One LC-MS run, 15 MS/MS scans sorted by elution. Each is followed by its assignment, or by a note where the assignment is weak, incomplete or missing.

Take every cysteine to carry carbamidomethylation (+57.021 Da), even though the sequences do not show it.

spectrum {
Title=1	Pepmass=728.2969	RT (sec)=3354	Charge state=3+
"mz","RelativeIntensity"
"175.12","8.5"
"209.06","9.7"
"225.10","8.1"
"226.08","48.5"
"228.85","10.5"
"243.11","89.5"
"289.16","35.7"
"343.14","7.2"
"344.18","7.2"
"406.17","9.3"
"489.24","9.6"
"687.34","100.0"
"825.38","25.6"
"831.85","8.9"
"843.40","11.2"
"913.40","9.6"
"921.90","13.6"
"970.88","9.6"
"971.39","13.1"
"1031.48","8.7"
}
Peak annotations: 175.12 [y1 +R] | 289.16 [y2 +N] | 489.24 [y4 +AE] | 687.34 [y6 +PT] | 344.18 [y6^2+] | 970.88 [y17^2+] | 243.11 [b2 +NQ] | 406.17 [b3 +Y] | 843.40 [y8-H3PO4] | 1031.48 [y10-H3PO4] | 921.90 [y17-H3PO4^2+] | 225.10 [b2-H2O] | 226.08 [b2-NH3]
Putative peptide: NQYTSHEGHSTSS[Phospho]PTAENR
Estimated confidence: 0.65
Other possibilities: NQYTSHEGHSTS[Phospho]SPTAENR (confidence 0.10); NQYTSHEGHS[Phospho]TSSPTAENR (confidence 0.05)
These differ only in where the modification sits.

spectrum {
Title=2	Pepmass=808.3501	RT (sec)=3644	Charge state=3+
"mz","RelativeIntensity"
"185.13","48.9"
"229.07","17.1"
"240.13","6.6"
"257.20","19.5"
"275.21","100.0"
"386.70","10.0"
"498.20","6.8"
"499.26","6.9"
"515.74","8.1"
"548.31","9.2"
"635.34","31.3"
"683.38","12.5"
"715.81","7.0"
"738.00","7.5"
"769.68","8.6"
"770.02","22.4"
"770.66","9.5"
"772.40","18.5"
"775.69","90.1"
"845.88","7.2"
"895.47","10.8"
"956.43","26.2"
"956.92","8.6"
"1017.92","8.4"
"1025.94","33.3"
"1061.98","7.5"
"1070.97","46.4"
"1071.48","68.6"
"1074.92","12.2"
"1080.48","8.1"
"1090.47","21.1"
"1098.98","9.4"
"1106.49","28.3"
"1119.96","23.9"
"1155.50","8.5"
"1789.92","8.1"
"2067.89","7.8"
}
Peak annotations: 275.21 [y2 +KK] | 548.31 [y5 +SAD] | 635.34 [y6 +S] | 772.40 [y7 +H] | 386.70 [y7^2+] | 515.74 [y9^2+ +EE] | 1119.96 [y20^2+] | 1155.50 [y21^2+ +A] | 185.13 [b2 +LA] | 683.38 [b7] | 895.47 [b9 +PD] | 1074.92 [b20^2+] | 257.20 [y2-H2O] | 715.81 [y13-H3PO4^2+] | 956.43 [y17-H3PO4^2+] | 1070.97 [y20-H3PO4^2+] | 1106.49 [y21-H3PO4^2+] | 845.88 [b16-H3PO4^2+] | 1025.94 [b20-H3PO4^2+] | 775.69 [precursor-H3PO4^3+] | 1071.48 [y20-H3PO4^2+ isotope]
Putative peptide: LAGGDIRPDS[Phospho]DTDEEHSSADKK
Estimated confidence: 0.65
Other possibilities: LAGGDIRPDSDT[Phospho]DEEHSSADKK (confidence 0.25)
These differ only in where the modification sits.

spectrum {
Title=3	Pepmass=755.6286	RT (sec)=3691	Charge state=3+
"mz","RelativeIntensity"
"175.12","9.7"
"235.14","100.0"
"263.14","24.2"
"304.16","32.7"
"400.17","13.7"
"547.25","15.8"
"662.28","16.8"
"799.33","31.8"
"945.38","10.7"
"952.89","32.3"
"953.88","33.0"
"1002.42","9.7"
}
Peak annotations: 175.12 [y1 +R] | 304.16 [y2 +E] | 547.25 [y4 +NE] | 662.28 [y5 +D] | 799.33 [y6 +H] | 400.17 [y6^2+] | 263.14 [b2 +YV] | 945.38 [b7] | 952.89 [y15-H3PO4^2+] | 1002.42 [y16-H3PO4^2+] | 235.14 [a2]
Putative peptide: YVTES[Phospho]REYDQDHDNEER
Estimated confidence: 0.60
Other possibilities: YVT[Phospho]ESREYDQDHDNEER (confidence 0.35)
These differ only in where the modification sits.

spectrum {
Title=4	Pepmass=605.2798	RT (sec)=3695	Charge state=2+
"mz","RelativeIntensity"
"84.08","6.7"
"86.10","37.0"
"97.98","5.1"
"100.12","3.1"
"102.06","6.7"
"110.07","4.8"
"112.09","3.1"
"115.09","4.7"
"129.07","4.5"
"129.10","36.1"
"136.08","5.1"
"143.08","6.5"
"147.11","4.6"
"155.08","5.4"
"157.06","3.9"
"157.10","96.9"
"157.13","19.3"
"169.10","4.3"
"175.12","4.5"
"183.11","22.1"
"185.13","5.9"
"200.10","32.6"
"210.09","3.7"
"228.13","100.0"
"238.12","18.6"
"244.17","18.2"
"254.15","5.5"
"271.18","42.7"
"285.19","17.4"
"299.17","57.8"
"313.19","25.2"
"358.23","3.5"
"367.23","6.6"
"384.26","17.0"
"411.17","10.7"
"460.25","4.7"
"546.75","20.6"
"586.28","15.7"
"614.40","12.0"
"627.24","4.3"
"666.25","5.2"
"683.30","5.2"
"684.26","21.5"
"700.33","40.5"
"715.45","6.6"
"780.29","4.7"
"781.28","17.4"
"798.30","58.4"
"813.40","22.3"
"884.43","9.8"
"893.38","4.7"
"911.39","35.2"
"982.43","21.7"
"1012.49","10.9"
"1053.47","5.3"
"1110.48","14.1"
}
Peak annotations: 147.11 [y1 +K] | 244.17 [y2 +P] | 411.17 [y3 +S[Phospho]] | 627.24 [y5 +TD] | 684.26 [y6 +G] | 798.30 [y7 +N] | 911.39 [y8 +I] | 982.43 [y9 +A] | 1053.47 [y10 +A] | 1110.48 [y11 +G] | 157.10 [b2 +VG] | 228.13 [b3 +A] | 299.17 [b4 +A] | 313.19 [y3-H3PO4] | 586.28 [y6-H3PO4] | 666.25 [y6-H2O] | 700.33 [y7-H3PO4] | 780.29 [y7-H2O] | 781.28 [y7-NH3] | 813.40 [y8-H3PO4] | 893.38 [y8-H2O] | 129.10 [a2] | 271.18 [a4] | 115.09 [int. AA-CO] | 129.07 [int. GA] | 143.08 [int. AA] | 157.13 [int. AI-CO] | 185.13 [int. AI] | 200.10 [int. GAA] | 84.08 [imm. K-NH3] | 86.10 [imm. L/I]
Putative peptide: VGAAINGTDS[Phospho]PK
Estimated confidence: 0.99

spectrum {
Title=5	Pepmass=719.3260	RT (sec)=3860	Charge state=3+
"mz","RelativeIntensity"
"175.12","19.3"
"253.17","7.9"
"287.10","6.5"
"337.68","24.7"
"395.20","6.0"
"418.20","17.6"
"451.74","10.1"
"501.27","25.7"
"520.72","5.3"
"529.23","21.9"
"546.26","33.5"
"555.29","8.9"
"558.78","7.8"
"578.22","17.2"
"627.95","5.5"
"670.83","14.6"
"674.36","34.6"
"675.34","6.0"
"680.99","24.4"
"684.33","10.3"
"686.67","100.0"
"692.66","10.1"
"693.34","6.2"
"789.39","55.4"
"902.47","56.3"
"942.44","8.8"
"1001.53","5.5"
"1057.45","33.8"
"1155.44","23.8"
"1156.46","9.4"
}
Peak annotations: 175.12 [y1 +R] | 418.20 [y3 +NE] | 546.26 [y4 +Q] | 674.36 [y5 +K] | 337.68 [y5^2+] | 789.39 [y6 +D] | 395.20 [y6^2+] | 902.47 [y7 +L] | 451.74 [y7^2+] | 1001.53 [y8 +V] | 501.27 [y8^2+] | 558.78 [y9^2+ +D] | 1155.44 [b10] | 578.22 [b10^2+] | 529.23 [y4-NH3] | 253.17 [b2-NH3] | 555.29 [b5-H3PO4] | 684.33 [b6-H3PO4] | 942.44 [b9-H3PO4] | 1057.45 [b10-H3PO4] | 686.67 [precursor-H3PO4^3+] | 287.10 [int. GND]
Putative peptide: LRSES[Phospho]ESGNDVLDKQNER
Estimated confidence: 0.55
Other possibilities: LRS[Phospho]ESESGNDVLDKQNER (confidence 0.30); LRSESES[Phospho]GNDVLDKQNER (confidence 0.10)
These differ only in where the modification sits.

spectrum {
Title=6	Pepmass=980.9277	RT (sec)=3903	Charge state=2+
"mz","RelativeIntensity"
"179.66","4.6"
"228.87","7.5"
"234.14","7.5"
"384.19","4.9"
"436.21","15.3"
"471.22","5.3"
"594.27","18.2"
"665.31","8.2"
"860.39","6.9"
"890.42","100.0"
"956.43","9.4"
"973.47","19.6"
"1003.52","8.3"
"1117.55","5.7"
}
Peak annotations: 234.14 [y2 +SK] | 436.21 [y4 +SD] | 594.27 [y6 +SA] | 665.31 [y7 +A] | 890.42 [y9 +PQ] | 1003.52 [y10 +I] | 1117.55 [y11 +N] | 384.19 [b4-H3PO4] | 471.22 [b5-H3PO4] | 973.47 [b10-H3PO4]
Putative peptide: T[Phospho]VSNSSTSNIPQASASDSK
Estimated confidence: 0.35
Other possibilities: TVS[Phospho]NSSTSNIPQASASDSK (confidence 0.30); TVSNS[Phospho]STSNIPQASASDSK (confidence 0.15); TVSNSS[Phospho]TSNIPQASASDSK (confidence 0.10)
These differ only in where the modification sits.

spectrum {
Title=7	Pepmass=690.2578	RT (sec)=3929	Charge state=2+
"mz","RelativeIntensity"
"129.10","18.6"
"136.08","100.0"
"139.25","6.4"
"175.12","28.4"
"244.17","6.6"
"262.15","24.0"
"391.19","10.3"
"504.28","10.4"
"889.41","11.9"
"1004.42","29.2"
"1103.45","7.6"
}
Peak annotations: 175.12 [y1 +R] | 262.15 [y2 +S] | 391.19 [y3 +E] | 504.28 [y4 +L] | 889.41 [y8-H3PO4] | 1004.42 [y9-H3PO4] | 136.08 [imm. Y]
Putative peptide: GGYDS[Phospho]NSDLESR
Estimated confidence: 0.60
Other possibilities: GGYDSNS[Phospho]DLESR (confidence 0.40)
These differ only in where the modification sits.

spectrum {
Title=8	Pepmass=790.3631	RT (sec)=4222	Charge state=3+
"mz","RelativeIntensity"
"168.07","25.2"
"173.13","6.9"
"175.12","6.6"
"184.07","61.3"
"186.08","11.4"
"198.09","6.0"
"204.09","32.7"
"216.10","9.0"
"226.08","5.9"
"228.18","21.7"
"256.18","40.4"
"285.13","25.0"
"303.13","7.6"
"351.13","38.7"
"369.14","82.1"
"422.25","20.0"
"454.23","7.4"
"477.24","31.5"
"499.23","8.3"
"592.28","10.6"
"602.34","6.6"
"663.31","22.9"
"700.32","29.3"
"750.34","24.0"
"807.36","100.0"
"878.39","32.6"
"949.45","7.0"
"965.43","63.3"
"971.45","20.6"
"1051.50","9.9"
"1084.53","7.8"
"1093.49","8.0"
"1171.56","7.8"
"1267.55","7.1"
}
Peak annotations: 175.12 [y1 +R] | 477.24 [y4 +QSS] | 663.31 [y6 +AD] | 750.34 [y7 +S] | 807.36 [y8 +G] | 878.39 [y9 +A] | 965.43 [y10 +S] | 1093.49 [y11 +Q] | 1267.55 [y13 +SS] | 256.18 [b2 +RV] | 422.25 [b4-H3PO4] | 700.32 [b6-H2O] | 1171.56 [b11-H2O] | 228.18 [a2] | 198.09 [int. SQ-H2O] | 216.10 [int. SQ] | 303.13 [int. SSQ]
Putative peptide: RVPS[Phospho]PTPSSLSSQSAGSADQSSR
Estimated confidence: 0.90
Other possibilities: RVPSPT[Phospho]PSSLSSQSAGSADQSSR (confidence 0.05)
These differ only in where the modification sits.

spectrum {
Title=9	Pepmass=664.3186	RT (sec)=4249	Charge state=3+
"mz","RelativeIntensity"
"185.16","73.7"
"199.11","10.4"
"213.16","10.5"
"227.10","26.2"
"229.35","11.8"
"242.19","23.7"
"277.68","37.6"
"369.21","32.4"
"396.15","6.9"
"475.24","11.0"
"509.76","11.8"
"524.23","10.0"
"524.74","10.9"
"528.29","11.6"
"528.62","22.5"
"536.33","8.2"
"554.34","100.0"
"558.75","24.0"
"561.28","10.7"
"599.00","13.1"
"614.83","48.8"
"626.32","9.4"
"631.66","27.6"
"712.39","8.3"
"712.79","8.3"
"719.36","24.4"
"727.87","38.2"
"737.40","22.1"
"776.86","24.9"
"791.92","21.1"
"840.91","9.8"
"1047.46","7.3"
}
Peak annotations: 554.34 [y5] | 277.68 [y5^2+] | 1047.46 [y9] | 524.23 [y9^2+] | 712.79 [y12^2+ +PLS[Phospho]] | 213.16 [b2 +VI] | 737.40 [y7-H3PO4] | 369.21 [y7-H3PO4^2+] | 475.24 [y9-H3PO4^2+] | 558.75 [y10-H3PO4^2+] | 776.86 [y14-H3PO4^2+] | 840.91 [y15-H3PO4^2+] | 185.16 [a2] | 631.66 [precursor-H3PO4^3+] | 199.11 [int. PE-CO] | 227.10 [int. PE] | 242.19 [int. IK] | 524.74 [y9^2+ isotope]
Putative peptide: VIKPEPLS[Phospho]PDNS[Phospho]PPRGK
Estimated confidence: 0.90

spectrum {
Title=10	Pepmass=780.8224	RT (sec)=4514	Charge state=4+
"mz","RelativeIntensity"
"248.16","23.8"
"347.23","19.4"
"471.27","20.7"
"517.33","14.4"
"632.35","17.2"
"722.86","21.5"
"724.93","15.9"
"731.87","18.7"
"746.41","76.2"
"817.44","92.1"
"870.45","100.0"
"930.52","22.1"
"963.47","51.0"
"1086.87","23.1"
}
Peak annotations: 248.16 [y2 +TK] | 347.23 [y3 +V] | 517.33 [y5 +AV] | 632.35 [y6 +D] | 746.41 [y7 +N] | 817.44 [y8 +A] | 930.52 [y9 +L] | 1086.87 [b19-H2O^2+]
Putative peptide: KDSES[Phospho]SCSSDGSHTHEDYTLANDAVVTK
Estimated confidence: 0.10
Other possibilities: KDSESSCSS[Phospho]DGSHTHEDYTLANDAVVTK (confidence 0.10); KDSESSCS[Phospho]SDGSHTHEDYTLANDAVVTK (confidence 0.10); KDSESS[Phospho]CSSDGSHTHEDYTLANDAVVTK (confidence 0.10)
These differ only in where the modification sits.

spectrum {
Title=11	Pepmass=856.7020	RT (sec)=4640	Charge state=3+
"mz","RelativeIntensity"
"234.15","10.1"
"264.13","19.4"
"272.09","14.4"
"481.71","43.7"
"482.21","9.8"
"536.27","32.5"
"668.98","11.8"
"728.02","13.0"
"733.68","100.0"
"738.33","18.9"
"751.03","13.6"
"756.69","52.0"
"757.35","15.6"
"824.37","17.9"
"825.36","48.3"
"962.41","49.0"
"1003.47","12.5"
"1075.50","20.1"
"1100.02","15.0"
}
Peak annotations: 234.15 [y2 +SK] | 536.27 [y6] | 738.33 [y8 +SD] | 825.36 [y9 +S] | 962.41 [y10 +H] | 481.71 [y10^2+] | 1075.50 [y11 +L] | 1100.02 [y21^2+] | 733.68 [y21^3+] | 272.09 [b3-H3PO4]
Putative peptide: SDS[Phospho]PPHTDVSYVQLHSSDGTGSSK
Estimated confidence: 0.75
Other possibilities: S[Phospho]DSPPHTDVSYVQLHSSDGTGSSK (confidence 0.15)
These differ only in where the modification sits.

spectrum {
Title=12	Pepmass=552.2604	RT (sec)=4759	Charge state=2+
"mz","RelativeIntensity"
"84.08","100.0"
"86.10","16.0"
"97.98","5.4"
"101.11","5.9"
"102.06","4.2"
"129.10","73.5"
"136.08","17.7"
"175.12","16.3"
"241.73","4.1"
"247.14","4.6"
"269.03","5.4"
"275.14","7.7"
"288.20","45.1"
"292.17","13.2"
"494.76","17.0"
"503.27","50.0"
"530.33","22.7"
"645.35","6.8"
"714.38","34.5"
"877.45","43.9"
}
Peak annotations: 175.12 [y1 +R] | 288.20 [y2 +I] | 530.33 [y4 +LE] | 645.35 [y5 +D] | 292.17 [b2 +KY] | 714.38 [y6-H3PO4] | 877.45 [y7-H3PO4] | 275.14 [b2-NH3] | 101.11 [a1] | 503.27 [precursor-H3PO4^2+] | 84.08 [imm. K-NH3] | 86.10 [imm. L/I] | 102.06 [imm. E] | 136.08 [imm. Y]
Putative peptide: KYS[Phospho]DLEIR
Estimated confidence: 0.99

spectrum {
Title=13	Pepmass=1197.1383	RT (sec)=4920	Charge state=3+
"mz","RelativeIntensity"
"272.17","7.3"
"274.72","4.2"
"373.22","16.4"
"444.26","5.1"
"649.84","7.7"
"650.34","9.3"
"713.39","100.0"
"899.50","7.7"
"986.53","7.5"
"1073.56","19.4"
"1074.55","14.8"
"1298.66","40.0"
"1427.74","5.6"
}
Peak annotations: 272.17 [y2 +PR] | 373.22 [y3 +T] | 444.26 [y4 +A] | 713.39 [y7 +PTA] | 899.50 [y9 +SV] | 986.53 [y10 +S] | 1073.56 [y11 +S] | 1298.66 [y13 +PQ] | 649.84 [y13^2+] | 650.34 [y13^2+ isotope]
Putative peptide: IDGDDDEDQSDNEDMATS[Phospho]EEPQSSSVPTAATPR
Estimated confidence: 0.35
Other possibilities: IDGDDDEDQS[Phospho]DNEDMATSEEPQSSSVPTAATPR (confidence 0.30); IDGDDDEDQSDNEDMAT[Phospho]SEEPQSSSVPTAATPR (confidence 0.20)
These differ only in where the modification sits.

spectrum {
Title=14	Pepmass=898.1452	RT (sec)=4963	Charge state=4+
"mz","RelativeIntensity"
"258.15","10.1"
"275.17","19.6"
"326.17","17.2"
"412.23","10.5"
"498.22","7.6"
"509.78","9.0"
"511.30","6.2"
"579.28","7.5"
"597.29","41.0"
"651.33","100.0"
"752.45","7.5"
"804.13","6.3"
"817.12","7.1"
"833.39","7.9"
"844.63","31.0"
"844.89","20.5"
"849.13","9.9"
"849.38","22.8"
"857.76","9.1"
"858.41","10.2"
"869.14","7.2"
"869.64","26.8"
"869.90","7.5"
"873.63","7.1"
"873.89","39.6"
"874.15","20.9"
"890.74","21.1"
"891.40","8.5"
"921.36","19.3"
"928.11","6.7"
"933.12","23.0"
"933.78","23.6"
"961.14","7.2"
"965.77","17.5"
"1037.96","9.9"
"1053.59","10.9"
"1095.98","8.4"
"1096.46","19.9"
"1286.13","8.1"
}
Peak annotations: 275.17 [y2 +QK] | 412.23 [y3 +H] | 511.30 [y4 +V] | 752.45 [y6 +LQ] | 509.78 [y8^2+ +HE] | 651.33 [y11^2+ +PGE] | 965.77 [y24^3+] | 326.17 [b3 +VPE] | 921.36 [b8] | 258.15 [y2-NH3] | 1286.13 [y22-H3PO4^2+] | 597.29 [b6-H3PO4] | 1095.98 [b19-H3PO4^2+]
Putative peptide: VPESTT[Phospho]PEPLSVDQERDM[Oxidation]T[Phospho]PGEHELQVHQK
Estimated confidence: 0.30
Other possibilities: VPESTT[Phospho]PEPLS[Phospho]VDQERDM[Oxidation]TPGEHELQVHQK (confidence 0.15); VPES[Phospho]TTPEPLSVDQERDM[Oxidation]T[Phospho]PGEHELQVHQK (confidence 0.15); VPEST[Phospho]TPEPLSVDQERDM[Oxidation]T[Phospho]PGEHELQVHQK (confidence 0.10)
These differ only in where the modification sits.

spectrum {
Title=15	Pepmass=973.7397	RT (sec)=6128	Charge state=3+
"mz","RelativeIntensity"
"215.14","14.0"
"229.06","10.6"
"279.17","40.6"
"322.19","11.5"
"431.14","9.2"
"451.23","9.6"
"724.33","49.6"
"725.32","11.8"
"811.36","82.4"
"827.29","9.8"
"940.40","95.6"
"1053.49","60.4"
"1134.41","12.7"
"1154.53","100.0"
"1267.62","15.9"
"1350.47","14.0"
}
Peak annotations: 322.19 [y2 +FR] | 451.23 [y3 +E] | 724.33 [y6 +GSE] | 811.36 [y7 +S] | 940.40 [y8 +E] | 1053.49 [y9 +L] | 1154.53 [y10 +T] | 1267.62 [y11 +L] | 1134.41 [b9] | 1350.47 [b11 +SE] | 431.14 [b4-H3PO4] | 215.14 [int. LT]
Putative peptide: SCNS[Phospho]PEHLESESSQLTLESGSEEFR
Estimated confidence: 0.70
Other possibilities: S[Phospho]CNSPEHLESESSQLTLESGSEEFR (confidence 0.15)
These differ only in where the modification sits.

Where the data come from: The sample was sourced from Caenorhabditis elegans. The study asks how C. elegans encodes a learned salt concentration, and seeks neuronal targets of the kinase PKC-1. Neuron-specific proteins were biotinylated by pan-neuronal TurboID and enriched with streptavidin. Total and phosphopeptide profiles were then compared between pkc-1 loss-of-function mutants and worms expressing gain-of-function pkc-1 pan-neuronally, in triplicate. Recorded for this sample: material: whole animals, neuronal proteins labelled by TurboID; genotype: pan-neuronal pkc-1(A160E) gain of function; pan-neuronal TurboID; time: young adult; extract: streptavidin-enriched proteins, phosphopeptides. Proteins were proteolysed with trypsin. Fragmentation: HCD; instrument: Q Exactive HF.